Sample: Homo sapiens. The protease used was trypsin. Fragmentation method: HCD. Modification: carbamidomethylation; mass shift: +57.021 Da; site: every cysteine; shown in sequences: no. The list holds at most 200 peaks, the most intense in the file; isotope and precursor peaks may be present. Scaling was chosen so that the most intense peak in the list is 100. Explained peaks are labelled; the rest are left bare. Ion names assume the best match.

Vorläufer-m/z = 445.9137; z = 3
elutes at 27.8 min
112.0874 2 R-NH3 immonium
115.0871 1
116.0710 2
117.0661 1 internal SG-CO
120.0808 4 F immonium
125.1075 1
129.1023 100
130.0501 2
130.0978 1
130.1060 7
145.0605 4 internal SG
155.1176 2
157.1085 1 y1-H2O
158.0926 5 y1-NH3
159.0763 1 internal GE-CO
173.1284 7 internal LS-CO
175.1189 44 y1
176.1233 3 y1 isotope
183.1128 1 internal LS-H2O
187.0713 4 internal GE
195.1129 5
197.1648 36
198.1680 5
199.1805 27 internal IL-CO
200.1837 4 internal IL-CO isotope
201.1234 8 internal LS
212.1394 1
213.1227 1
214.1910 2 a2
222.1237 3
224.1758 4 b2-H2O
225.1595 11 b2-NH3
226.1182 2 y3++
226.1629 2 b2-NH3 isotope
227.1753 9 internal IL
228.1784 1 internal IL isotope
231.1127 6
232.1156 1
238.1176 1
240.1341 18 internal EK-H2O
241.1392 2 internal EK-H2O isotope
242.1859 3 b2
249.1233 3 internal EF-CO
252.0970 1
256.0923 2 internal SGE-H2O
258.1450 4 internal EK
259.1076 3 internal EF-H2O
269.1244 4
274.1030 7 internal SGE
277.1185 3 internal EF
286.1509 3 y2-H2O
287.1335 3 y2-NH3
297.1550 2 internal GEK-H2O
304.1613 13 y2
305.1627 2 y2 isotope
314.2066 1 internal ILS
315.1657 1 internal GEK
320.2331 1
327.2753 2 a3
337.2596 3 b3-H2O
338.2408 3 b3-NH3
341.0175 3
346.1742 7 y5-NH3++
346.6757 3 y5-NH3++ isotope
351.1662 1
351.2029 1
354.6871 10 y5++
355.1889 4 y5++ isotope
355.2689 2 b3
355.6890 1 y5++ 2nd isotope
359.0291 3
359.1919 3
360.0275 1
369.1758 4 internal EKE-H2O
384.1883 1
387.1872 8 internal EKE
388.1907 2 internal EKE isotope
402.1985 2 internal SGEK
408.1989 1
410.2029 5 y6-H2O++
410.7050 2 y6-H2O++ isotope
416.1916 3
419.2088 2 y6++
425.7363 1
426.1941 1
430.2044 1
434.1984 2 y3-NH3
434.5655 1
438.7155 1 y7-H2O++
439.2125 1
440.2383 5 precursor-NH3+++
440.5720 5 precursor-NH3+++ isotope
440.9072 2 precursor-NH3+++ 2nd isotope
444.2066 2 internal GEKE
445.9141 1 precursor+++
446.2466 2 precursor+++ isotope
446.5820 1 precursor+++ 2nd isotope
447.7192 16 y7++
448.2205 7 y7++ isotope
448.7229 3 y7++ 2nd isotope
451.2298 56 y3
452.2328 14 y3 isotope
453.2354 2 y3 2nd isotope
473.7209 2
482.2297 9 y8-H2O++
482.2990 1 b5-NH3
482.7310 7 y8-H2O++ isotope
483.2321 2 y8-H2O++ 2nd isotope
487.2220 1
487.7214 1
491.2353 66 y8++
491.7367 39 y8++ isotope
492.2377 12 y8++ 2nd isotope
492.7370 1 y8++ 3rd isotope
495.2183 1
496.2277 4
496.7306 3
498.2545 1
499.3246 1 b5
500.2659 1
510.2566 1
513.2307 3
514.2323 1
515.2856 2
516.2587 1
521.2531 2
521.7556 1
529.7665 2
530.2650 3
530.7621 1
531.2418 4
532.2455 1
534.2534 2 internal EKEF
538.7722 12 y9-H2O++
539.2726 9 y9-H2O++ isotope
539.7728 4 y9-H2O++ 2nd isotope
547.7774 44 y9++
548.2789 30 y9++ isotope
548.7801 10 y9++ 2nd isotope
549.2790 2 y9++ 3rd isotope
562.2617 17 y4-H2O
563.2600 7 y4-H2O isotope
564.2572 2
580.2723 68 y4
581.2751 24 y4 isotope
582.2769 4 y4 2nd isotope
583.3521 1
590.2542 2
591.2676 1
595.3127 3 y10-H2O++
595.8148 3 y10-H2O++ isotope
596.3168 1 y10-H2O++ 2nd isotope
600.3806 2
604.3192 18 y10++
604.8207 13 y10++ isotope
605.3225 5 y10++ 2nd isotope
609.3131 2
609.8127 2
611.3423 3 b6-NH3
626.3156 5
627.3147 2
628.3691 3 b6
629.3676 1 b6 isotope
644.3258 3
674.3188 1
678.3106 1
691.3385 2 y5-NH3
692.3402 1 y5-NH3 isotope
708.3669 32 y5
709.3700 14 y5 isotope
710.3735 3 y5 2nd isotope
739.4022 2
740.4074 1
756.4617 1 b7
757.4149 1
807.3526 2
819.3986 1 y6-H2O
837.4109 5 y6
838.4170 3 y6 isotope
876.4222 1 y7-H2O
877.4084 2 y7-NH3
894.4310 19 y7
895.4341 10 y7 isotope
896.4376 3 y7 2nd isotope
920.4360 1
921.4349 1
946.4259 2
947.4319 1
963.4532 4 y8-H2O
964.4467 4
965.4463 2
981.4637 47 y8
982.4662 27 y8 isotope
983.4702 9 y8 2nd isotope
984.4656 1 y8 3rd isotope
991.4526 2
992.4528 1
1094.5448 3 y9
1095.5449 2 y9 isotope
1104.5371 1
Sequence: KILSGEKEFER
ID confidence: 99%
Other possibilities: none
Modified residues: none
Elemental formula: C59H98N16O19
Share of listed intensity explained: 78%
Bond coverage: 10 of 10
From protein: Butyrophilin subfamily 2 member A1 (BTN2A1, Q7KYR7)
Residues: 277-287
Protein's organism: Homo sapiens
Observed mass: 1334.719 Da
Order not shown by the fragments: none